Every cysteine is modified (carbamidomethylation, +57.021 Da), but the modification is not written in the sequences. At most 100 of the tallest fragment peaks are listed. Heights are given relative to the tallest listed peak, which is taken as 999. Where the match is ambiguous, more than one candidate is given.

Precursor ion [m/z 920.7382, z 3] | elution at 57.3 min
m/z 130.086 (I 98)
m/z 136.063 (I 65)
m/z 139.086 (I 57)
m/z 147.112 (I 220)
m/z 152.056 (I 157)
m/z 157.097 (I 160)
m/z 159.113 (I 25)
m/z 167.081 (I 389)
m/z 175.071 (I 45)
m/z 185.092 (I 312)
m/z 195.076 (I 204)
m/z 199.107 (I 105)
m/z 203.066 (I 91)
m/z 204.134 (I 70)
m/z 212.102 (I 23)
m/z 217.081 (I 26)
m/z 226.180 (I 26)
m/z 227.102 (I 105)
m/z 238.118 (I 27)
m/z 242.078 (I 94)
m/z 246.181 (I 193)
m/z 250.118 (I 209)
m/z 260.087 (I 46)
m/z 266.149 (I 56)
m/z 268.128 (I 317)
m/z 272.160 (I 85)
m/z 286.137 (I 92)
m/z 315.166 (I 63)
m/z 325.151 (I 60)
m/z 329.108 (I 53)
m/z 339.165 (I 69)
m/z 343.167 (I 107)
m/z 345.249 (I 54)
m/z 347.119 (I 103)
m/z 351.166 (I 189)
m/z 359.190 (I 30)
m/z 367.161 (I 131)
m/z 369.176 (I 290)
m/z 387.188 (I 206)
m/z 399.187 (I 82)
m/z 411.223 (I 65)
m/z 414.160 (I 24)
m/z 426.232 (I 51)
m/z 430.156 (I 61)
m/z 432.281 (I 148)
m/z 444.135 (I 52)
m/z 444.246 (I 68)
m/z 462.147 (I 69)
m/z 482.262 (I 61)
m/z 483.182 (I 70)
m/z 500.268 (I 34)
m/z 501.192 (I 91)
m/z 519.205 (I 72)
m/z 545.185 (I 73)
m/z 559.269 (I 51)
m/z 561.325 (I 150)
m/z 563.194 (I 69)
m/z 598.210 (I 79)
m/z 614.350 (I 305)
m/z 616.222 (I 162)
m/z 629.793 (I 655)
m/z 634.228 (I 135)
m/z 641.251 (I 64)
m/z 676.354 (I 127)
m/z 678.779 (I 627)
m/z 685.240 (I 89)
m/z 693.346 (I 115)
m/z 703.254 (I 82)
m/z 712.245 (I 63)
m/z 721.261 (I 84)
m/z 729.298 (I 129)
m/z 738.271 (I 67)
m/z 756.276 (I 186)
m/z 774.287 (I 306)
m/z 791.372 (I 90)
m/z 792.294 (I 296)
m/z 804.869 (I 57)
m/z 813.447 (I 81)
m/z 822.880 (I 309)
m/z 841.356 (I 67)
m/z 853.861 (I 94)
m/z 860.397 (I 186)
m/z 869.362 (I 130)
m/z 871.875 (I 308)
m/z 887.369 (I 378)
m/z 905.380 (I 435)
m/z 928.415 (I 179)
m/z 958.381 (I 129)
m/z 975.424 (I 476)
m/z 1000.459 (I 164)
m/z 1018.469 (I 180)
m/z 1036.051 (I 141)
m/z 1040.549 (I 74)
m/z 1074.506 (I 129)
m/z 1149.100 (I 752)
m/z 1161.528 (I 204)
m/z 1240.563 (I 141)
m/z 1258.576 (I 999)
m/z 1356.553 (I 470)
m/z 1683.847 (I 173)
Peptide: DSGSDTASAIIPSTTPSVDS[+79.9663]DDESVVK (0.99)
Elemental formula: C109H179N28O53P | Monoisotopic mass: 2759.1910 Da | Mass error: +0.6 ppm | Matched intensity: 67% | Backbone bonds with an ion: 20 of 26 | Source protein: Rab11 family-interacting protein 1 (RAB11FIP1, Q6WKZ4) | Order not shown by the fragments: D1-S2, P12-T14, P16-D19
Identified fragments:
m/z 147.112: y1
m/z 246.181: y2
m/z 345.249: y3
m/z 432.281: y4
m/z 561.325: y5
m/z 676.354: y6
m/z 791.372: y7
m/z 958.381: y8
m/z 1356.553: y12
m/z 678.779: y12²⁺
m/z 729.298: y13²⁺
m/z 871.875: y16²⁺
m/z 928.415: y17²⁺
m/z 203.066: b2
m/z 260.087: b3
m/z 347.119: b4
m/z 462.147: b5
m/z 563.194: b6
m/z 634.228: b7
m/z 721.261: b8
m/z 792.294: b9
m/z 905.380: b10
m/z 1018.469: b11
m/z 130.086: y1-NH3
m/z 272.160: y5-H2O²⁺
m/z 387.188: y7-H2O²⁺
m/z 860.397: y8-H3PO4
m/z 975.424: y9-H3PO4
m/z 1074.506: y10-H3PO4
m/z 1161.528: y11-H3PO4
m/z 1258.576: y12-H3PO4
m/z 629.793: y12-H3PO4²⁺
m/z 822.880: y16-H3PO4²⁺
m/z 242.078: b3-H2O
m/z 329.108: b4-H2O
m/z 444.135: b5-H2O
m/z 545.185: b6-H2O
m/z 616.222: b7-H2O
m/z 703.254: b8-H2O
m/z 774.287: b9-H2O
m/z 887.369: b10-H2O
m/z 1000.459: b11-H2O
m/z 175.071: a2
m/z 157.097: int. PS-CO
m/z 167.081: int. PS-H2O
m/z 185.092: int. PS
m/z 199.107: int. TP
m/z 217.081: int. DT
m/z 268.128: int. PST-H2O
m/z 286.137: int. PST
m/z 399.187: int. PSVD

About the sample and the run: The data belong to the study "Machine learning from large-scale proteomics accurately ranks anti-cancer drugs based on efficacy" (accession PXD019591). Sample: Homo sapiens. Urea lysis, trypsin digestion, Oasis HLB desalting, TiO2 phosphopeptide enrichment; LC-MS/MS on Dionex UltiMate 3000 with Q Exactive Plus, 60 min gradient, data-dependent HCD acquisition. Proteins were subjected to digestion with trypsin. Mass spectrometer used: Q Exactive Plus.